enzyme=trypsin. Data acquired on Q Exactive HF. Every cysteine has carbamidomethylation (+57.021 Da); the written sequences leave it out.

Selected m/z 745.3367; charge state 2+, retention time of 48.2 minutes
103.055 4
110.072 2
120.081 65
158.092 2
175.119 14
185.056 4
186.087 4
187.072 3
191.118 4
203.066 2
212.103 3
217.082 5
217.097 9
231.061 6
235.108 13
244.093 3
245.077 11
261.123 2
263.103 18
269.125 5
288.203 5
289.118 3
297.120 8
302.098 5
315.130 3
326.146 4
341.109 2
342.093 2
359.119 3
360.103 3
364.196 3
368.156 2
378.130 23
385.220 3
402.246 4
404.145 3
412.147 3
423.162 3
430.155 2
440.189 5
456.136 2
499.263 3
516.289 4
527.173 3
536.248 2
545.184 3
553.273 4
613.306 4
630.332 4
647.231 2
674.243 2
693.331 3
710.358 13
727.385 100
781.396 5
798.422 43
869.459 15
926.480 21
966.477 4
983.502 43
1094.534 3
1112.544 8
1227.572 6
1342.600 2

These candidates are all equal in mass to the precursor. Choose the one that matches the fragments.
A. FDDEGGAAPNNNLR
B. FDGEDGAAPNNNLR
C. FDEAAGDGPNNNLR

Choice A, FDDEGGAAPNNNLR. Match counts for b and y ions: 15 for A, 12 for B and 9 for C.

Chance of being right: 99%
Matched peaks:
120.081,imm F
158.092,y1-NH3
175.119,y1
186.087,int(GGA)
187.072,int(EG)
203.066,int(DD-CO)
212.103,int(PN)
217.082,int(DE-CO)
231.061,int(DD)
235.108,a2
244.093,int(EGG)
245.077,int(DE)
263.103,b2
288.203,y2
302.098,int(DEG)
315.130,int(EGGA)
326.146,int(PNN)
342.093,int(DDE-H2O)
359.119,int(DEGG)
360.103,int(DDE)
378.130,b3
385.220,y3-NH3
402.246,y3
440.189,int(PNNN)
499.263,y4-NH3
516.289,y4
553.273,int(PNNNL)
613.306,y5-NH3
630.332,y5
674.243,b7-H2O
710.358,y6-NH3
727.385,y6
781.396,y7-NH3
798.422,y7
869.459,y8
926.480,y9
966.477,y10-NH3
983.502,y10
1094.534,y11-H2O
1112.544,y11
1227.572,y12
1342.600,y13